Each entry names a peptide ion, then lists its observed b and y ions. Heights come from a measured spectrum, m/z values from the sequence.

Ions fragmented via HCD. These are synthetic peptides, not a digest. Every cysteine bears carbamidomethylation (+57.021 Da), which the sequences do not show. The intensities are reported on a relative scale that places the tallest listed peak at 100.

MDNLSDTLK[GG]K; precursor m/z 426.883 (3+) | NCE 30
147.113|17 "y1", 247.075|88 "b2", 361.118|78 "b3",
389.251|60 "y2", 403.224|2 "y6^2", 459.766|11 "y7^2",
474.202|15 "b4", 502.335|24 "y3", 561.234|2 "b5",
574.301|7 "y9^2", 603.382|36 "y4", 676.261|3 "b6",
718.409|44 "y5", 805.441|100 "y6", 918.525|27 "y7"

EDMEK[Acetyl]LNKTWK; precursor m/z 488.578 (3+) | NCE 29
147.113|25 "y1", 245.077|8 "b2", 281.671|5 "y4^2",
333.192|17 "y2", 338.692|18 "y5^2", 376.117|1 "b3",
395.235|32 "y6^2", 434.240|19 "y3", 480.287|100 "y7^2",
544.809|96 "y8^2", 562.335|10 "y4", 610.329|67 "y9^2",
667.842|21 "y10^2", 676.378|23 "y5", 789.462|22 "y6",
959.567|6 "y7", 1088.610|3 "y8"

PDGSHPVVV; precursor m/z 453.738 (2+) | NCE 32
118.086|8 "y1", 213.087|10 "b2", 217.155|25 "y2",
247.603|8 "b5^2", 270.108|3 "b3", 296.130|21 "b6^2",
345.664|57 "b7^2", 357.140|5 "b4", 395.198|11 "b8^2",
413.276|11 "y4", 494.199|100 "b5", 550.335|1 "y5",
591.252|15 "b6", 690.321|20 "b7", 694.388|6 "y7",
789.389|5 "b8", 809.415|12 "y8"